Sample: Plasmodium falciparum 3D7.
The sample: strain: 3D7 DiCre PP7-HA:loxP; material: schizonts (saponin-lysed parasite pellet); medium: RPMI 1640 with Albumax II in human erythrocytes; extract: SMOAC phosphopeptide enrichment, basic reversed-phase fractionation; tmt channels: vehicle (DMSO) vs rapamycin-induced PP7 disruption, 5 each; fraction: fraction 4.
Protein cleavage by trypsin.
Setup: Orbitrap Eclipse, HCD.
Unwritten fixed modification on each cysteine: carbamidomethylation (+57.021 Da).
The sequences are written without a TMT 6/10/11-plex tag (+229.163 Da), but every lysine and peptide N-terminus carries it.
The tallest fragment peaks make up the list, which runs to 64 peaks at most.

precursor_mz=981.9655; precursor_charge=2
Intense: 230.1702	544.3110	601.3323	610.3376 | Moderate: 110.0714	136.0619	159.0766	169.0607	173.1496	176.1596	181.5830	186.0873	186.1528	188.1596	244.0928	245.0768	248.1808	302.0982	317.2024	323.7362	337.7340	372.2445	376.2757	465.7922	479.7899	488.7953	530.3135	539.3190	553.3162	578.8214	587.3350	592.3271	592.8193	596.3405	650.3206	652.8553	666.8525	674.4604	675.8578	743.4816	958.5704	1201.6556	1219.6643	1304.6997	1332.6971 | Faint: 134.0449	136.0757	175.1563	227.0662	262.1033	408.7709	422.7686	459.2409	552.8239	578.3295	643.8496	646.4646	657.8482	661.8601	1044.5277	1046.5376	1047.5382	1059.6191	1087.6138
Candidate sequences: {"SKS[Phospho]TNENMITGQD": "strong"}
Elemental formula: C71[13C]8H134N19[15N]2O32PS; Calculated mass: 1961.9171 Da; Organism: Plasmodium falciparum; Observed mass: 1961.916 Da; Order taken from the database: S3-N7, M8-G11
Peak assignments: 134.04: y(1); 230.17: whole tag; 244.09: y(2)-H2O; 245.08: y(2)-NH3; 262.10: y(2); 302.10: y(3)-NH3; 317.20: b(1); 544.31: b(6)-H3PO4^2; 601.33: b(7)-H3PO4^2; 646.46: a(2); 650.32: b(7)^2; 666.85: b(8)-H3PO4^2; 674.46: b(2); 743.48: b(3)-H3PO4; 958.57: b(5)-H3PO4; 1087.61: b(6)-H3PO4; 1201.66: b(7)-H3PO4; 1332.70: b(8)-H3PO4